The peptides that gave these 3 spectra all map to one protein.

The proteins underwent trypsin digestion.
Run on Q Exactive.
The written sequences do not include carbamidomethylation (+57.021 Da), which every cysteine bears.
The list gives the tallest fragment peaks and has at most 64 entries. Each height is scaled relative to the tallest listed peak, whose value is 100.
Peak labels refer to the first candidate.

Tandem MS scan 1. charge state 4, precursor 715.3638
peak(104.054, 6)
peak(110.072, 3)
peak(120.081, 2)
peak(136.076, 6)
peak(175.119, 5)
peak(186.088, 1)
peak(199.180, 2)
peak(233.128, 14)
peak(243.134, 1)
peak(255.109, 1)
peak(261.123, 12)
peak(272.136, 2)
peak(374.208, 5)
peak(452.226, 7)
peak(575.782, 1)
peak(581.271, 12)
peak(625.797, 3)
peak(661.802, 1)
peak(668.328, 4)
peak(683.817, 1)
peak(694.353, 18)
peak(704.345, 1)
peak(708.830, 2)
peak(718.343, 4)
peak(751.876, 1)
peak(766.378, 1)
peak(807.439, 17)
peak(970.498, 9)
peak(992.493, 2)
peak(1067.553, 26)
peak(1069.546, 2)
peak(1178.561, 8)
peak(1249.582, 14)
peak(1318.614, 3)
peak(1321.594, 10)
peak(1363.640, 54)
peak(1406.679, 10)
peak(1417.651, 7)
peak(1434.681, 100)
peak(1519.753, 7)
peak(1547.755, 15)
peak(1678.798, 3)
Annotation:
y(1)+ +R: 175.119
y(3)+ +YN: 452.226
y(4)+ +E: 581.271
y(5)+ +I: 694.353
y(6)+ +I: 807.439
y(7)+ +Y: 970.498
y(8)+ +P: 1067.553
b(9)+: 992.493
b(11)+ +GE: 1178.561
b(12)+ +A: 1249.582
b(13)+ +N: 1363.640
b(14)+ +A: 1434.681
b(15)+ +I: 1547.755
b(16)+ +M: 1678.798
y(2)-NH3+: 272.136
b(14)-NH3+: 1417.651
b(14)-H2O++: 708.830
a(14)+: 1406.679
AN internal: 186.088
PY-CO internal: 233.128
IE internal: 243.134
PY internal: 261.123
LPY internal: 374.208
imm. M: 104.054
imm. H: 110.072
imm. F: 120.081
imm. Y: 136.076
Top candidate: IGGEFHLTHGEANAIMLPYIIEYNR
Match confidence: near certain, 99%
Other possibilities: none close

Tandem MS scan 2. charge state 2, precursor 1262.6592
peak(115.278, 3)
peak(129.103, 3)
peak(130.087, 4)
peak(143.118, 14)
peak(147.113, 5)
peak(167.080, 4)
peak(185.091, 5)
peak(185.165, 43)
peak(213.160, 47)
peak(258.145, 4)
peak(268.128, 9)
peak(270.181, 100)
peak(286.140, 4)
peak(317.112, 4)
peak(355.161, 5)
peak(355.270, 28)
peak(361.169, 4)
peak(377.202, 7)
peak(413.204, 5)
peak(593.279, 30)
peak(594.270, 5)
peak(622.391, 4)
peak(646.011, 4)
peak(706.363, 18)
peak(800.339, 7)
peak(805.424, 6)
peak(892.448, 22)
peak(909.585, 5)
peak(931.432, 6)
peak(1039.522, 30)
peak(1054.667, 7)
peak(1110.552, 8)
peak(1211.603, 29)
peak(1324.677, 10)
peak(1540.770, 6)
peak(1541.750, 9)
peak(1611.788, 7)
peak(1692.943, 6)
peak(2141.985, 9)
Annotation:
y(1)+ +K: 147.113
y(3)+ +TE: 377.202
y(5)+ +TD: 593.279
y(6)+ +I: 706.363
y(7)+ +V: 805.424
y(8)+ +S: 892.448
y(9)+ +F: 1039.522
y(10)+ +A: 1110.552
y(11)+ +T: 1211.603
y(12)+ +I: 1324.677
y(14)+ +SE: 1540.770
y(15)+ +A: 1611.788
b(2)+ +LV: 213.160
b(3)+ +G: 270.181
y(1)-H2O+: 129.103
y(1)-NH3+: 130.087
y(2)-H2O+: 258.145
a(2)+: 185.165
PS-H2O internal: 167.080
PS internal: 185.091
PST-H2O internal: 268.128
PST internal: 286.140
Top candidate: LVGIPSTSGTASEITAFSVITDTEK
Match confidence: near certain, 99%
Other possibilities: none close

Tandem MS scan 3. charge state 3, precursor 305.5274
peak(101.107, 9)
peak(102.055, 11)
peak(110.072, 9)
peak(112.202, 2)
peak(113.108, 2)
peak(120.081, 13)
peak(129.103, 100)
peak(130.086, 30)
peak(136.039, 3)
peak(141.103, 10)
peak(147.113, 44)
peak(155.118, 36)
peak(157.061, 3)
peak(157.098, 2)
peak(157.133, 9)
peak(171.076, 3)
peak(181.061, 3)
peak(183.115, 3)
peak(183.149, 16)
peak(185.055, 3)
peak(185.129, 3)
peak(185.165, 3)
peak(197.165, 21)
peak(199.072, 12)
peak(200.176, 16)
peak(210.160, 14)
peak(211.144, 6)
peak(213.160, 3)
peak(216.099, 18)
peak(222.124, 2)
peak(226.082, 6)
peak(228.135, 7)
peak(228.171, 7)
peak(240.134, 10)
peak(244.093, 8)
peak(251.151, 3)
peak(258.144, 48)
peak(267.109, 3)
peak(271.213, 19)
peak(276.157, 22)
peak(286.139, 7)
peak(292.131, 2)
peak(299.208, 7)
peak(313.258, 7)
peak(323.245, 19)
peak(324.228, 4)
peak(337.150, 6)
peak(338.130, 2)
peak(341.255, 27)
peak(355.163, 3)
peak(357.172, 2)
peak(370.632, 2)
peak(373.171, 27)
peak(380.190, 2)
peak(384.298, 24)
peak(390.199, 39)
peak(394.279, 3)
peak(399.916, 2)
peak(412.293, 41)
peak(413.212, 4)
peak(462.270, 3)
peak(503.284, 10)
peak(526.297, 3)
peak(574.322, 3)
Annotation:
y(1)+ +K: 147.113
y(2)+ +E: 276.157
y(3)+ +N: 390.199
y(4)+ +L: 503.284
y(5)+ +A: 574.322
b(2)+ +KV: 228.171
b(3)+ +L: 341.255
b(4)+ +A: 412.293
y(1)-H2O+: 129.103
y(1)-NH3+: 130.086
y(2)-H2O+: 258.144
y(3)-NH3+: 373.171
b(2)-H2O+: 210.160
b(2)-NH3+: 211.144
b(3)-H2O+: 323.245
b(3)-NH3+: 324.228
b(4)-H2O+: 394.279
a(1)+: 101.107
a(2)+: 200.176
a(3)+: 313.258
a(4)+: 384.298
LA-CO internal: 157.133
LA internal: 185.129
VL-CO internal: 185.165
VL internal: 213.160
NE-CO internal: 216.099
NE-H2O internal: 226.082
LN internal: 228.135
NE internal: 244.093
imm. E: 102.055
Top candidate: KVLALNEK
Match confidence: near certain, 99%
Other possibilities: none close

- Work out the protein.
  Iron-containing alcohol dehydrogenase (TPE_0336, S5ZJU8, Treponema pedis).

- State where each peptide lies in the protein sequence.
  LVGIPSTSGTASEITAFSVITDTEK (132-156), IGGEFHLTHGEANAIMLPYIIEYNR (268-292), KVLALNEK (313-320).

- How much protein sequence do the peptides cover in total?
  58 of 384 amino acid residues (15%).